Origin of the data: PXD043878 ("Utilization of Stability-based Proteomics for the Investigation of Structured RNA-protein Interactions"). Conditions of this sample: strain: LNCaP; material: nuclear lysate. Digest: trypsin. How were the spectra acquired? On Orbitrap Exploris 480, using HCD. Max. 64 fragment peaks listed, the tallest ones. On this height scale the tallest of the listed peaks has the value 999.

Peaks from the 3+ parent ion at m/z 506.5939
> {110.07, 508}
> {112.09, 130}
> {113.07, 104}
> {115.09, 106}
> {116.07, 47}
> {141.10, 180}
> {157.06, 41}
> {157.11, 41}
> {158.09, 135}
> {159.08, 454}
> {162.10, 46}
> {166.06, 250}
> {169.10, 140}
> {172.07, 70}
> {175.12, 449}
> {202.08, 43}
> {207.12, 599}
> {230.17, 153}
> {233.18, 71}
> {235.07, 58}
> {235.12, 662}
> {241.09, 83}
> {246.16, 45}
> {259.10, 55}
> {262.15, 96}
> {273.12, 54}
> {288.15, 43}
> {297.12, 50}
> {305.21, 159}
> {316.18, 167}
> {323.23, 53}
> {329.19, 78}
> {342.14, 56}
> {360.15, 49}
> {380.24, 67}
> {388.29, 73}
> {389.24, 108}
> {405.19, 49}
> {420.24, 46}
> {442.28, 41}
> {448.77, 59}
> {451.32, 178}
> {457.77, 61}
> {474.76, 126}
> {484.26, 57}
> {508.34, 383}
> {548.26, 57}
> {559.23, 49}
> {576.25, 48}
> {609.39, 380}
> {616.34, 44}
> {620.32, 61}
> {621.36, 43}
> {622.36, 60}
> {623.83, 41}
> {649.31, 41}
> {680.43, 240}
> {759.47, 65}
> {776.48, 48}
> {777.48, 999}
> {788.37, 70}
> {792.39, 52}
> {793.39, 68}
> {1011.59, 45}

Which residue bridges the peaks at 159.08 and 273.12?
Spacing 114.04 -> asparagine (N), residue mass 114.04.

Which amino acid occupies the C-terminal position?
Lysine, written K.

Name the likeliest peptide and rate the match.
TGNSM(+15.99)PHPATGK(+304.21) 0.99

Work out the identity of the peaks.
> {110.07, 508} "H immonium"
> {112.09, 130} "n/a"
> {113.07, 104} "n/a"
> {115.09, 106} "n/a"
> {116.07, 47} "n/a"
> {141.10, 180} "int(PA-CO)"
> {157.06, 41} "n/a"
> {157.11, 41} "n/a"
> {158.09, 135} "n/a"
> {159.08, 454} "b2"
> {162.10, 46} "n/a"
> {166.06, 250} "n/a"
> {169.10, 140} "int(PA)"
> {172.07, 70} "int(GN)"
> {175.12, 449} "n/a"
> {202.08, 43} "int(NS)"
> {207.12, 599} "int(PH-CO)"
> {230.17, 153} "n/a"
> {233.18, 71} "n/a"
> {235.07, 58} "int(SM(+15.99))"
> {235.12, 662} "int(PH)"
> {241.09, 83} "int(GNS-H2O)"
> {246.16, 45} "n/a"
> {259.10, 55} "int(GNS)"
> {262.15, 96} "n/a"
> {273.12, 54} "b3"
> {288.15, 43} "n/a"
> {297.12, 50} "n/a"
> {305.21, 159} "whole tag"
> {316.18, 167} "n/a"
> {323.23, 53} "n/a"
> {329.19, 78} "n/a"
> {342.14, 56} "b4-H2O"
> {360.15, 49} "b4"
> {380.24, 67} "y5-H2O^2"
> {388.29, 73} "n/a"
> {389.24, 108} "y5^2"
> {405.19, 49} "n/a"
> {420.24, 46} "n/a"
> {442.28, 41} "n/a"
> {448.77, 59} "y6-H2O^2"
> {451.32, 178} "y1"
> {457.77, 61} "y6^2"
> {474.76, 126} "n/a"
> {484.26, 57} "n/a"
> {508.34, 383} "y2"
> {548.26, 57} "n/a"
> {559.23, 49} "n/a"
> {576.25, 48} "n/a"
> {609.39, 380} "y3"
> {616.34, 44} "n/a"
> {620.32, 61} "n/a"
> {621.36, 43} "n/a"
> {622.36, 60} "n/a"
> {623.83, 41} "n/a"
> {649.31, 41} "n/a"
> {680.43, 240} "y4"
> {759.47, 65} "y5-H2O"
> {776.48, 48} "n/a"
> {777.48, 999} "y5"
> {788.37, 70} "n/a"
> {792.39, 52} "n/a"
> {793.39, 68} "n/a"
> {1011.59, 45} "y7"

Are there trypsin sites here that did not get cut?
No, none.

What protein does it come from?
Treacle protein (TCOF1, Q13428), residues 135 to 146.

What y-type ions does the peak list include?
y1, y2, y3, y4, y5, y6 and y7.

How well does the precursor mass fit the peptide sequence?
The error is -2.0 ppm relative to the theoretical m/z of 506.5949.